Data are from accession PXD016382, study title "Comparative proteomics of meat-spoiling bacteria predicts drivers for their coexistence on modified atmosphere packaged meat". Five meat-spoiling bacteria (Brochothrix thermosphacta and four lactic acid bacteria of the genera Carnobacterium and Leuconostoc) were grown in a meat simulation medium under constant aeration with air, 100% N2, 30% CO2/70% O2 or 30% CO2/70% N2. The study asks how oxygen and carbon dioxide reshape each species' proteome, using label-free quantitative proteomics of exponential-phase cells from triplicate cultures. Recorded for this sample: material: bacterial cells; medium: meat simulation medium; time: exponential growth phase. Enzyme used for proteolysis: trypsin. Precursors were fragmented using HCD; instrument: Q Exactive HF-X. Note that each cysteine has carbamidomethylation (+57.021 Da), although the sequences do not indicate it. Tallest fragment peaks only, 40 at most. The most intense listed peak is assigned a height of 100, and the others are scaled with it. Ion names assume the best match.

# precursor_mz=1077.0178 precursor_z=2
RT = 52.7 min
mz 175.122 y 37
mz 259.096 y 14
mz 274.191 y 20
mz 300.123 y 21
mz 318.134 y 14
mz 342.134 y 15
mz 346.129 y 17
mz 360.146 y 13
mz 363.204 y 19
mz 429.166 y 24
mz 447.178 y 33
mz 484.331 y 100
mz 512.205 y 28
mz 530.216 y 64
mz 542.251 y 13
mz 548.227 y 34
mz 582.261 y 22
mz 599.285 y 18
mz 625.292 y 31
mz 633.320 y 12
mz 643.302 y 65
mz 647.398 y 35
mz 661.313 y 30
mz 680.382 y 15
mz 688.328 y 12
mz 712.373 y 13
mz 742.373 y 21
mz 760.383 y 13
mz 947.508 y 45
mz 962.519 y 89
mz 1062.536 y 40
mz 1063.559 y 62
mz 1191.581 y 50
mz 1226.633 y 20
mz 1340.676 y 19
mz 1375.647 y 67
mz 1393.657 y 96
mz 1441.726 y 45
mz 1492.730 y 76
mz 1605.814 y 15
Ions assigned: y1 = 175.122, y4 = 484.331, y5 = 647.398, y8 = 947.508, y9 = 1062.536, y10 = 1191.581, y11 = 1393.657, y12 = 1492.730, y13 = 1605.814, b3 = 318.134, b4 = 447.178, b5 = 548.227, b6 = 661.313, b7 = 760.383, y11-H2O = 1375.647, y11-H2O^2 = 688.328, b3-H2O = 300.123, b4-H2O = 429.166, b5-H2O = 530.216, b6-H2O = 643.302, b7-H2O = 742.373, a6 = 633.320, internal EE = 259.096, internal EET-H2O = 342.134, internal SEE = 346.129, internal EET = 360.146
Leading candidate: TSEETIVW[Oxidation]EDGNEYPVIR (90%)
Molecular formula: C94H141N23O35
Monoisotopic mass: 2151.9960 Da
Share of listed intensity explained: 70%
Bond coverage: 11 of 17
Taxon: Brochothrix thermosphacta
Residues the ladder does not order: T1-E3, G11-E13, P15-I17